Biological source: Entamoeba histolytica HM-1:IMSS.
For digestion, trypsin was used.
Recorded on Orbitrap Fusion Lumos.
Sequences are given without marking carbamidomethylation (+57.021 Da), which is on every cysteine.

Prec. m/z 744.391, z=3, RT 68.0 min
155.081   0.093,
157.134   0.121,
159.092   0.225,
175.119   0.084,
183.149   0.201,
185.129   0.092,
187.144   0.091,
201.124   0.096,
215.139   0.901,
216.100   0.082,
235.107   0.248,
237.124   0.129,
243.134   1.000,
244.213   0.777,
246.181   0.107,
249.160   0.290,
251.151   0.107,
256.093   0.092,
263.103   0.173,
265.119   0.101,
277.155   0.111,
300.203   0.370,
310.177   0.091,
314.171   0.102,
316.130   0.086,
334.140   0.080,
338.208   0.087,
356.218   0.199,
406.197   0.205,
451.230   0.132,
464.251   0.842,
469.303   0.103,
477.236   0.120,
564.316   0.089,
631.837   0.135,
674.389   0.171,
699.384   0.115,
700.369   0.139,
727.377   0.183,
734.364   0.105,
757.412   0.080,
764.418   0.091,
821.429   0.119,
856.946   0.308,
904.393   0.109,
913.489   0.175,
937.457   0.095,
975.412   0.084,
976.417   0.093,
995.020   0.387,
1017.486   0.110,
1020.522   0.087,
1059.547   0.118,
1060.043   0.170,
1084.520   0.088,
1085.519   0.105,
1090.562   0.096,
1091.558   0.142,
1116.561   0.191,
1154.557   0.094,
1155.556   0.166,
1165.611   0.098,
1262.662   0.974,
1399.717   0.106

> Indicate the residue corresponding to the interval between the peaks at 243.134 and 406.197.
They sit 163.063 apart, and that matches tyrosine (Y) (residue mass 163.063).

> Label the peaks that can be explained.
y2 +VK 246.181 | y6 764.418 | y10 1165.611 | y11 +P 1262.662 | y11++ 631.837 | y12 +H 1399.717 | y12++ 700.369 | y14++ +EL 821.429 | y15++ +A 856.946 | y16++ +L 913.489 | y17++ +Y 995.020 | y18++ +E 1059.547 | b2 +IE 243.134 | b3 +Y 406.197 | y9-NH3 1091.558 | a2 215.139 | internal PG 155.081 | internal LA-CO 157.134 | internal LA 185.129 | internal YL-CO 249.160 | internal LH 251.151 | internal YL 277.155 | internal LAE 314.171 | internal AELH 451.230 | internal EYLA 477.236 | y18++ 13C 1060.043

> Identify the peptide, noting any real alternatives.
IEYLAELHPGDTKFEELVK
Certainty: 0.99
Probably mixed in: WENSSSVNAVAFDM[Oxidation]PIPGYK (3+, m/z 743.35): y2 310.177 | b2 316.130 | y4 464.251 | y6 674.389 | b9 975.412 | y10 1154.557